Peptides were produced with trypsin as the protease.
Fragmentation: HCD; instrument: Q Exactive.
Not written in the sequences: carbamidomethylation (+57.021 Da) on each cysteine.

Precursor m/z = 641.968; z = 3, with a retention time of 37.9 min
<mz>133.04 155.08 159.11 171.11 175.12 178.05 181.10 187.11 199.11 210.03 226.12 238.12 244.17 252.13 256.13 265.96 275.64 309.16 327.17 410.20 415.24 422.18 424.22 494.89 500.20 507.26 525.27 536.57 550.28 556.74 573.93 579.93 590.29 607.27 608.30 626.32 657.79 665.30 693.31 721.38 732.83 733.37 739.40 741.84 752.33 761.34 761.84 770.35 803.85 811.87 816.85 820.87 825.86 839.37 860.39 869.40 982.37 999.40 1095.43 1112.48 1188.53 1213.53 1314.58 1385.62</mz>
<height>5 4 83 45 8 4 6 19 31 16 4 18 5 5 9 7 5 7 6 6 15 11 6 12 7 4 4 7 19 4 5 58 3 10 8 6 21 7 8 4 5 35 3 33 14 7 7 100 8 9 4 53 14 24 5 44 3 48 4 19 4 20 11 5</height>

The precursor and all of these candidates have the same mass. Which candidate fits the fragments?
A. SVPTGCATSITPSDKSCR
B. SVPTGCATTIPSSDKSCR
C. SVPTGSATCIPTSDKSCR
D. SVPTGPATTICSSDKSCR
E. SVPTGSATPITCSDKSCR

D = SVPTGPATTICSSDKSCR. Counting the matched b and y ions gives 11 for A, 12 for B, 11 for C, 22 for D and 11 for E.

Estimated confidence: 99%
Assignments:
- y14(2+), 770.35
- a2, 159.11
- y16(3+), 579.93
- y15(2+), 820.87
- y8, 999.40
- internal PT-CO, 171.11
- y16(2+), 869.40
- y13(2+), 741.84
- internal PT, 199.11
- y7, 839.37
- y11(2+), 657.79
- y10, 1213.53
- b2, 187.11
- y9, 1112.48
- y4, 550.28
- internal PTG-H2O, 238.12
- y6, 752.33
- y3, 422.18
- y11, 1314.58
- y10(2+), 607.27
- y15-H2O(2+), 811.87
- internal PTG, 256.13
- y1, 175.12
- y12(2+), 693.31
- y5, 665.30
- y14-NH3(2+), 761.84
- y8(2+), 500.20
- y14-H2O(2+), 761.34
- internal TGPA, 327.17
- internal PT-H2O, 181.10
- b5-H2O, 424.22
- y16-H2O(2+), 860.39
- immonium C(cam), 133.04
- y4(2+), 275.64
- y13-H2O(2+), 732.83
- y12, 1385.62
- internal GP, 155.08
- internal GPA, 226.12
- internal PTGPAT, 525.27
- y9(2+), 556.74
- y8-NH3, 982.37